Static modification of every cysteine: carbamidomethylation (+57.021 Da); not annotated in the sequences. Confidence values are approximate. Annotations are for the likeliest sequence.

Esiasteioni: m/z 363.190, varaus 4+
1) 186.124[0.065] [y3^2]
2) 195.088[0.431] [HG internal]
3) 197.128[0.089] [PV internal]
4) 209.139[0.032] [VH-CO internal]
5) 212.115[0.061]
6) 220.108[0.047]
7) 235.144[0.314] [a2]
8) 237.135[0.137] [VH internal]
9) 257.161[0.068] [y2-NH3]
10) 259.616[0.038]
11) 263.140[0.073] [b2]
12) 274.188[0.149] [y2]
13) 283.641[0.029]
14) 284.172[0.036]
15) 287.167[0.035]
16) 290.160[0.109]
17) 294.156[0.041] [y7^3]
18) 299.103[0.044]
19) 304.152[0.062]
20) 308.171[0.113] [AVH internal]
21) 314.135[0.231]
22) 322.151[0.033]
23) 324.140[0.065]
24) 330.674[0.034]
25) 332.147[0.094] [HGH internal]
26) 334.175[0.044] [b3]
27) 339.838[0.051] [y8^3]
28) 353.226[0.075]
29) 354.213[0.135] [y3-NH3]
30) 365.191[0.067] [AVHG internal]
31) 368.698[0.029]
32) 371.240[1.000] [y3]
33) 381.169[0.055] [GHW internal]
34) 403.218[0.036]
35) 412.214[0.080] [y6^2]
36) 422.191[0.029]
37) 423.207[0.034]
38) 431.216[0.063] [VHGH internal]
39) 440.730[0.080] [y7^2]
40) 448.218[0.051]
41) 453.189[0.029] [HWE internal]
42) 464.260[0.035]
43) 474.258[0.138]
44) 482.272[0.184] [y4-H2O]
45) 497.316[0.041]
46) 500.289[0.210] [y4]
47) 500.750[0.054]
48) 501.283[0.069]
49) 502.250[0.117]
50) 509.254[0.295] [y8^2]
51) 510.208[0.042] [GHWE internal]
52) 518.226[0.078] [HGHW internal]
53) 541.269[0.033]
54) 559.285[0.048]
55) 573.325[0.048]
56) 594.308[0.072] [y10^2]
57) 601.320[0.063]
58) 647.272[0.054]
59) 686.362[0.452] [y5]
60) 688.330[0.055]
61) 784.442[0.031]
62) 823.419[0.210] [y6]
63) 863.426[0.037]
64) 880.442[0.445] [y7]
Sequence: YVAVHGHWEPVR 0.99
Chemical formula: C68H96N20O16
Calculated monoisotopic mass: 1448.7313 Da
Matched intensity: 73%
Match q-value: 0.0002
Order taken from the database: Y1-V2, V11-R12

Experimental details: The proteins were cleaved with trypsin. Fragmentation by HCD; spectra measured on Q Exactive.